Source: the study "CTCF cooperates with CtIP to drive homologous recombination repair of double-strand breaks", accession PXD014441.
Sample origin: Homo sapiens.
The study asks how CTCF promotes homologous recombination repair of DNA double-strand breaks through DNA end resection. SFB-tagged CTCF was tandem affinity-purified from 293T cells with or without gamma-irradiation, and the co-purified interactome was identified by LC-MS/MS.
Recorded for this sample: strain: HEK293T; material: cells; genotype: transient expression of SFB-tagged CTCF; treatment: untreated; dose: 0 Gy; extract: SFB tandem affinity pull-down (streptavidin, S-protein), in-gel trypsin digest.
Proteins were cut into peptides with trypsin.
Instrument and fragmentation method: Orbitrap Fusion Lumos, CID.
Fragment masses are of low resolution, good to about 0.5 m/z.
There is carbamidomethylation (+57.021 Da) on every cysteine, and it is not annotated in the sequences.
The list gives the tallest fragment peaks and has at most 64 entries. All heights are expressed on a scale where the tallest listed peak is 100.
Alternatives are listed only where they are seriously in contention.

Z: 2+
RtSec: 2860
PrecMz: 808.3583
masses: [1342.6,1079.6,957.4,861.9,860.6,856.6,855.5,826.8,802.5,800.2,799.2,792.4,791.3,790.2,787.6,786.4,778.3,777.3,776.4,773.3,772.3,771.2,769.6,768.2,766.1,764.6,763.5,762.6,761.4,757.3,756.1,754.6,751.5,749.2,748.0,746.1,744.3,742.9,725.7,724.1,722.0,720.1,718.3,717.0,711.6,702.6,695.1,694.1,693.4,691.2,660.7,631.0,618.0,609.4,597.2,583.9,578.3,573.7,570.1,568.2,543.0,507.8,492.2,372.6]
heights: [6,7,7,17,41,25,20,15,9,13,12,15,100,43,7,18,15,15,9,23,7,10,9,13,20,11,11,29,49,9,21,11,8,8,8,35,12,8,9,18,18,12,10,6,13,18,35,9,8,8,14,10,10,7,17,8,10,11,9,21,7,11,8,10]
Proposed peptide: DCDM[Oxidation]AFVTSGELVR
How sure: tentative
Measured neutral mass: 1614.702 Da
Peak annotations: 609.4 is b5, 756.1 is b6, 757.3 is b6 M+1, 761.4 is y7, 855.5 is b7, 860.6 is y8, 1342.6 is b12